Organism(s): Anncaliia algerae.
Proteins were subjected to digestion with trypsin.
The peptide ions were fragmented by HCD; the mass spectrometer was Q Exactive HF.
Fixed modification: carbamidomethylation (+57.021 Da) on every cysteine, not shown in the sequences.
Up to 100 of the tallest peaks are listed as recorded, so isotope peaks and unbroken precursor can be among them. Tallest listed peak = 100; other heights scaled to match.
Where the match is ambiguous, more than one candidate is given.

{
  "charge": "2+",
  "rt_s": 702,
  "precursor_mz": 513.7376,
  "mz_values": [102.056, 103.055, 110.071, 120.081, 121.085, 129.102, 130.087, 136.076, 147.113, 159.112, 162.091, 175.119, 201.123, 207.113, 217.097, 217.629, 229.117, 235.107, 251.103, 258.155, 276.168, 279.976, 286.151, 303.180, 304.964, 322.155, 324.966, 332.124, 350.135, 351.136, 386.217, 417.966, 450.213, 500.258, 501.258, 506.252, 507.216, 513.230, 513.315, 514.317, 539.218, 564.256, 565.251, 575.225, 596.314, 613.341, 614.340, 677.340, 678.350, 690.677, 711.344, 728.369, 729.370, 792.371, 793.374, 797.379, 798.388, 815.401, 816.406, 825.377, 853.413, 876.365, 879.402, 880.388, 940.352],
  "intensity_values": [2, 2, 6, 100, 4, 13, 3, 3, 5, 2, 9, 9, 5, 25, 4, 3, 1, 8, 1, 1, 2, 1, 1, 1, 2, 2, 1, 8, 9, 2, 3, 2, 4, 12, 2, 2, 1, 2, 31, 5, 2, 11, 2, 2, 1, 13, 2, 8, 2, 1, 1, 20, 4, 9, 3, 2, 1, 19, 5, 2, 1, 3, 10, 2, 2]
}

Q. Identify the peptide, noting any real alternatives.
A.
#1 FSDLNQM(ox)R (99%)

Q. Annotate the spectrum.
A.
m/z 120.081: imm(F)
m/z 121.085: imm(F) M+1
m/z 175.119: y1+
m/z 201.123: internal-DL-CO
m/z 207.113: a2+
m/z 217.097: b2-H2O+
m/z 229.117: internal-DL
m/z 235.107: b2+
m/z 258.155: y2-CH4SO+
m/z 322.155: y2+
m/z 332.124: b3-H2O+
m/z 350.135: b3+
m/z 351.136: b3+ M+1
m/z 386.217: y3-CH4SO+
m/z 450.213: y3+
m/z 500.258: y4-CH4SO+
m/z 501.258: y4-CH4SO+ M+1
m/z 564.256: y4+
m/z 613.341: y5-CH4SO+
m/z 614.340: y5-CH4SO+ M+1
m/z 677.340: y5+
m/z 678.350: y5+ M+1
m/z 728.369: y6-CH4SO+
m/z 729.370: y6-CH4SO+ M+1
m/z 792.371: y6+
m/z 793.374: y6+ M+1
m/z 815.401: y7-CH4SO+
m/z 816.406: y7-CH4SO+ M+1
m/z 879.402: y7+

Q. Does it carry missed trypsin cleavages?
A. No missed cleavages.